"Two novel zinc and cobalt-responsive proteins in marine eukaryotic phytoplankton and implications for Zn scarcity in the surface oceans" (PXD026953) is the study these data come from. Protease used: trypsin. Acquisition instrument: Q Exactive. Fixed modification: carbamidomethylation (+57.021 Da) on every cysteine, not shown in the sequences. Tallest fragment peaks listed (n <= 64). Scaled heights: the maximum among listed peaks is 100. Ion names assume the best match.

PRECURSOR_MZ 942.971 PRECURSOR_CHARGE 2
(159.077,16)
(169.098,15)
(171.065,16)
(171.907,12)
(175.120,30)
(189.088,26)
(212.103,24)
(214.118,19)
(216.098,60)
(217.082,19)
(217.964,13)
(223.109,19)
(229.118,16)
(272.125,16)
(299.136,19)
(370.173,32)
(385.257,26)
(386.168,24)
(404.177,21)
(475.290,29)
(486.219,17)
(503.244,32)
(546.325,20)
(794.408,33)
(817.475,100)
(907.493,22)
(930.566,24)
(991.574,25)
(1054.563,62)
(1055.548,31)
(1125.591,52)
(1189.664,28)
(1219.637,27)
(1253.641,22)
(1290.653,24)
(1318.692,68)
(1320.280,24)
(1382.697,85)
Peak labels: y4 475.290 | y5 +A 546.325 | y7 +TM[+15.9949] 794.408 | y8 +L 907.493 | y9 +F 1054.563 | y10 +A 1125.591 | y11 +Q 1253.641 | y12 +E 1382.697 | b2 +TS 189.088 | b4 +TN 404.177 | b5 +V 503.244 | y11-64 1189.664 | y12-64 1318.692 | b3-18 272.125 | b4-18 386.168 | b5-17 486.219 | internal AS 159.077 | internal NV 214.118 | internal TN 216.098 | internal VE 229.118
Peptide candidates:
1. TSTNVEQAFLTM[+15.9949]ASQIK (very strong)
Elemental formula: C80H133N21O29S; Calculated monoisotopic mass: 1883.9299 Da; Share of listed intensity explained: 58%; Backbone bonds with an ion: 10 of 16; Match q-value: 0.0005